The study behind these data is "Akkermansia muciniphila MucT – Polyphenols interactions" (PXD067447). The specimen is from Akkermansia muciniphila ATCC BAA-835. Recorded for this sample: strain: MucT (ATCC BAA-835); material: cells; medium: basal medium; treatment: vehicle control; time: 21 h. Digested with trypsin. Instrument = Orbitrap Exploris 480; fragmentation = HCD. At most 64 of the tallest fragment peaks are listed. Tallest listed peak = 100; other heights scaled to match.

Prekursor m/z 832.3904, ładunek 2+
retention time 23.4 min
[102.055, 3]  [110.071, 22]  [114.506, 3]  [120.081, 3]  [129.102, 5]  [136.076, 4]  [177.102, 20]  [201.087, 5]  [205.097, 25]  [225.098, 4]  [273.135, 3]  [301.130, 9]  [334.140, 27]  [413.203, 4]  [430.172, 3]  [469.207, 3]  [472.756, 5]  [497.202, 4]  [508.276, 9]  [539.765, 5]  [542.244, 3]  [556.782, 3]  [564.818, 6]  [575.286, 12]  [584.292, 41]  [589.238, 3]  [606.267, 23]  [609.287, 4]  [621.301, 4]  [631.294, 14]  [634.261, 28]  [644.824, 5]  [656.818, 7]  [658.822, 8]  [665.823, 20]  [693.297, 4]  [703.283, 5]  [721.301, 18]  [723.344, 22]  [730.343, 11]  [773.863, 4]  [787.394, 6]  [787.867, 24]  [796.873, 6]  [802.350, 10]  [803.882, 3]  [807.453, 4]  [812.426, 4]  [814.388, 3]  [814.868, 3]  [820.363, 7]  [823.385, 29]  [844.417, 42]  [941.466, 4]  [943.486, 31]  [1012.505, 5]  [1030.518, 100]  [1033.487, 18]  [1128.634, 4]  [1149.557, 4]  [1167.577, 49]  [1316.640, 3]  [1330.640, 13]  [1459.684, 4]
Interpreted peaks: 631.294 [y6], 787.394 [y7], 844.417 [y8], 943.486 [y9], 1030.518 [y10], 1167.577 [y11], 584.292 [y11 2+], 1330.640 [y12], 665.823 [y12 2+], 1459.684 [y13], 730.343 [y13 2+], 803.882 [y14 2+], 205.097 [b2], 334.140 [b3], 497.202 [b4], 634.261 [b5], 721.301 [b6], 820.363 [b7], 1033.487 [b9], 609.287 [b11 2+], 1316.640 [b12], 658.822 [b12 2+], 723.344 [b13 2+], 787.867 [b14 2+], 201.087 [y2-H2O], 1012.505 [y10-H2O], 1149.557 [y11-H2O], 575.286 [y11-H2O 2+], 656.818 [y12-H2O 2+], 703.283 [b6-H2O], 802.350 [b7-H2O], 177.102 [a2], 469.207 [a4], 606.267 [a5], 693.297 [a6], 823.385 [p-H2O 2+], 225.098 [HS internal], 273.135 [YH-CO internal], 301.130 [YH internal], 413.203 [PSVE internal], 430.172 [EYH internal], 542.244 [PSVEE internal], 102.055 [imm(E)], 110.071 [imm(H)], 120.081 [imm(F)], 136.076 [imm(Y)]
Top candidate: GFEYHSVGRPSVEEA
Certainty: confident, 99%
PTMs: none; Calculated mass: 1662.7638 Da; Bonds covered: 13 of 14; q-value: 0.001; Protein: UDP-glucose 6-dehydrogenase (Amuc_1435, B2UKY4); Residues: 426-440; Protein's organism: Akkermansia muciniphila; Cleavage: one end was not made by the enzyme